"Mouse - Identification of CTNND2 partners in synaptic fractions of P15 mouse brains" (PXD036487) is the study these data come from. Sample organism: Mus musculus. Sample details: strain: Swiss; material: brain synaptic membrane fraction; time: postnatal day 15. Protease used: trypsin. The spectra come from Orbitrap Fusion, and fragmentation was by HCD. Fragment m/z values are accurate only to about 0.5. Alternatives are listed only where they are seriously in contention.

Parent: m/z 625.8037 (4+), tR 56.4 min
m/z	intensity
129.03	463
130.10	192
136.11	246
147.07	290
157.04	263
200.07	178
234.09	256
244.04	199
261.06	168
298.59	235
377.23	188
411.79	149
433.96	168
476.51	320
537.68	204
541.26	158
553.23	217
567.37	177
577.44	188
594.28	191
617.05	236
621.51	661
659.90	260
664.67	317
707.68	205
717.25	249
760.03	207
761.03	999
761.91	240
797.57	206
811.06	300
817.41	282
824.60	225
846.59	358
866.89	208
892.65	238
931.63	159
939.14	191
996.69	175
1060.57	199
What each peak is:
- y1, 147.07
- y2, 234.09
- y8++, 537.68
- y10++, 659.90
- y11++, 717.25
- y12++, 761.03
- y13++, 817.41
- y15++, 939.14
- b6++, 377.23
- b12+++, 476.51
- b16++, 996.69
- b17++, 1060.57
- b17+++, 707.68
- y1-H2O, 129.03
- b14+++ or y14-H2O+++, 577.44
- precursor-H2O++++, 621.51
Assignment: ERKPLENLSDEDRFMMQFSK
Confidence: secure
Modified residues: none
Elemental formula: C107H170N30O35S2
Calculated mass: 2499.1886 Da
Matched intensity: 49%
Organism: Mus musculus
Precursor neutral mass: 2499.186 Da
Residues whose order the peaks leave open: E1-L5, E11-D12, R13-M16